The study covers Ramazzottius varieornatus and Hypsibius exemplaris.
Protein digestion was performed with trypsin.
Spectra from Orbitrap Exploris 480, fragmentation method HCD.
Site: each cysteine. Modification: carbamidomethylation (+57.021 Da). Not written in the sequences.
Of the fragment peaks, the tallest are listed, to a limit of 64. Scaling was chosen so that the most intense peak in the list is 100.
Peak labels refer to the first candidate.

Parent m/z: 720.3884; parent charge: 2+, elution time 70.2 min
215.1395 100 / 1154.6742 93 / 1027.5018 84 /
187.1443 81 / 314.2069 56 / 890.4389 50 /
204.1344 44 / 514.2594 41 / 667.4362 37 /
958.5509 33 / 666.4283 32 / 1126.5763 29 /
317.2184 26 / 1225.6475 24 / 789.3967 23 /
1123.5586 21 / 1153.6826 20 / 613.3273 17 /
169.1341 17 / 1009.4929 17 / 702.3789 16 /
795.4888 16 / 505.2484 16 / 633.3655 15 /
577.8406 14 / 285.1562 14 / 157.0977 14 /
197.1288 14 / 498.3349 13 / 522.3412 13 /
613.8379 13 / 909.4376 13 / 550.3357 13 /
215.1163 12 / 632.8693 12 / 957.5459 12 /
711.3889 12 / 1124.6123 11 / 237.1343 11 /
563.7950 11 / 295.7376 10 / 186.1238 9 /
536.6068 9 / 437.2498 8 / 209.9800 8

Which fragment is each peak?
204.13 = y2 +GK | 317.22 = y3 +L | 789.40 = y7 | 890.44 = y8 +T | 1027.50 = y9 +H | 514.26 = y9 2+ | 1126.58 = y10 +V | 563.80 = y10 2+ | 1225.65 = y11 +V | 613.33 = y11 2+ | 215.14 = b2 +TL | 314.21 = b3 +V | 550.34 = b5 +VH | 1123.56 = b10 | 186.12 = y2-H2O | 1009.49 = y9-H2O | 505.25 = y9-H2O 2+ | 197.13 = b2-H2O | 633.37 = b6-H2O | 187.14 = a2 | 522.34 = a5 | 711.39 = precursor-H2O 2+ | 237.13 = int. VH | 437.25 = int. VVHT

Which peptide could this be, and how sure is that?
{"TLVVHTLEDDLGK": "99%"}